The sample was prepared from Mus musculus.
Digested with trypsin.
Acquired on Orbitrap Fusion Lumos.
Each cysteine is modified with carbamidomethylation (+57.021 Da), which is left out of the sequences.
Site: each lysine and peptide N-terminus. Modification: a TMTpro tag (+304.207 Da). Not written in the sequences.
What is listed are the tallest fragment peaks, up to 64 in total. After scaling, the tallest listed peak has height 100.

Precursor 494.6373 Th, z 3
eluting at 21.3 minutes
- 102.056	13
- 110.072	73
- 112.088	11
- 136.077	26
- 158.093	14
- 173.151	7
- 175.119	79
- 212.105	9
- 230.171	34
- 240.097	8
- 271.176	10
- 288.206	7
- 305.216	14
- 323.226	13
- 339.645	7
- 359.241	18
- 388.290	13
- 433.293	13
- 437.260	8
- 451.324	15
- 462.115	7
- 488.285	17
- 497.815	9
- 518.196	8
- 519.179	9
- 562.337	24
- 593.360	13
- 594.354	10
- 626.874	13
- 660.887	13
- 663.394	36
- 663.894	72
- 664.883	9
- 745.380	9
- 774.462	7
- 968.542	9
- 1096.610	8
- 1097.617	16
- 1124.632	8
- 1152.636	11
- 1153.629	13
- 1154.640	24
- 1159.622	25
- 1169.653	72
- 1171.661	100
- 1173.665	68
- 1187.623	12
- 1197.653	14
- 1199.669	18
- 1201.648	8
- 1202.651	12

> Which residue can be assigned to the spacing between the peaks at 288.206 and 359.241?
A gap of 71.035 fits alanine (A), residue mass 71.037.

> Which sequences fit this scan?
KQEEALR
Confidence: 99%

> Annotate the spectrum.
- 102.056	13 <Imm-E>
- 110.072	73 <?>
- 112.088	11 <Imm-R-17>
- 136.077	26 <?>
- 158.093	14 <y1-17>
- 173.151	7 <?>
- 175.119	79 <y1>
- 212.105	9 <?>
- 230.171	34 <?>
- 240.097	8 <?>
- 271.176	10 <y2-17>
- 288.206	7 <y2>
- 305.216	14 <intact tag>
- 323.226	13 <?>
- 339.645	7 <?>
- 359.241	18 <y3>
- 388.290	13 <?>
- 433.293	13 <b2^2+>
- 437.260	8 <?>
- 451.324	15 <?>
- 462.115	7 <?>
- 488.285	17 <y4>
- 497.815	9 <b3^2+>
- 518.196	8 <?>
- 519.179	9 <?>
- 562.337	24 <b4^2+>
- 593.360	13 <?>
- 594.354	10 <?>
- 626.874	13 <?>
- 660.887	13 <?>
- 663.394	36 <?>
- 663.894	72 <?>
- 664.883	9 <?>
- 745.380	9 <y6>
- 774.462	7 <?>
- 968.542	9 <?>
- 1096.610	8 <?>
- 1097.617	16 <?>
- 1124.632	8 <?>
- 1152.636	11 <?>
- 1153.629	13 <?>
- 1154.640	24 <?>
- 1159.622	25 <?>
- 1169.653	72 <?>
- 1171.661	100 <?>
- 1173.665	68 <?>
- 1187.623	12 <?>
- 1197.653	14 <?>
- 1199.669	18 <?>
- 1201.648	8 <?>
- 1202.651	12 <?>

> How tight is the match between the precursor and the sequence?
The mass error is +2.8 ppm, as the calculated m/z is 494.6359.

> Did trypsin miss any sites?
1, on the C-terminal side of K1.

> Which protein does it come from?
GRB10-interacting GYF protein 2 (Gigyf2, Q6Y7W8), residues 790 to 796.